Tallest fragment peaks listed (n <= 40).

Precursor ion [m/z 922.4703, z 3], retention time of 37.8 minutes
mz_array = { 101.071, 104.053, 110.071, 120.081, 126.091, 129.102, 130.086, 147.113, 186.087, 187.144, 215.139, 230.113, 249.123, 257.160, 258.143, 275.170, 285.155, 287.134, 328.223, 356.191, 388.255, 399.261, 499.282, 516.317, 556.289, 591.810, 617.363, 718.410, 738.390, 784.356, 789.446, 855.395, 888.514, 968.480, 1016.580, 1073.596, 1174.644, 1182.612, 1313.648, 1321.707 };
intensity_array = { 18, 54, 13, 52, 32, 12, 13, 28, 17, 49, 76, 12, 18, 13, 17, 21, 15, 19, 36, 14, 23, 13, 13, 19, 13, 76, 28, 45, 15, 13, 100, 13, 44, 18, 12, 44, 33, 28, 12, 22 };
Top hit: TLLADQGGAK(+42.01)NAMMFTGQVATTQLQK (near certain, 99%)
Calculated mass: 2764.3888 Da; Precursor error: +0.1 ppm; Matched intensity: 93%; Cleavages seen: 18 of 25; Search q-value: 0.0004; Order not fixed by the main ion series: T1-L2, D5-N11
Assigned peaks: 101.071 [immonium Q] | 104.053 [immonium M] | 120.081 [immonium F] | 126.091 [immonium K(ac)-NH3] | 129.102 [y1-H2O] | 130.086 [y1-NH3] | 147.113 [y1] | 186.087 [internal QG] | 187.144 [a2] | 215.139 [b2] | 230.113 [internal TQ] | 249.123 [internal FT] | 257.160 [y2-H2O] | 258.143 [y2-NH3] | 275.170 [y2] | 285.155 [internal K(+42.01)N] | 287.134 [internal TGQ] | 328.223 [b3] | 356.191 [internal AK(+42.01)N] | 388.255 [y3] | 399.261 [b4] | 499.282 [y4-NH3] | 516.317 [y4] | 556.289 [b11++] | 591.810 [b12++] | 617.363 [y5] | 718.410 [y6] | 789.446 [y7] | 888.514 [y8] | 1016.580 [y9] | 1073.596 [y10] | 1174.644 [y11] | 1182.612 [b12] | 1313.648 [b13] | 1321.707 [y12]

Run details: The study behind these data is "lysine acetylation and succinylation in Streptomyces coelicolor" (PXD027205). This sample is of Streptomyces coelicolor origin. Sample conditions: strain: M145; material: mycelium cells; medium: TSB with 50 mM glucose; time: log phase, 2 days. Proteolysis was carried out with trypsin. Instrument used: Q Exactive HF-X. Fragmentation used: HCD.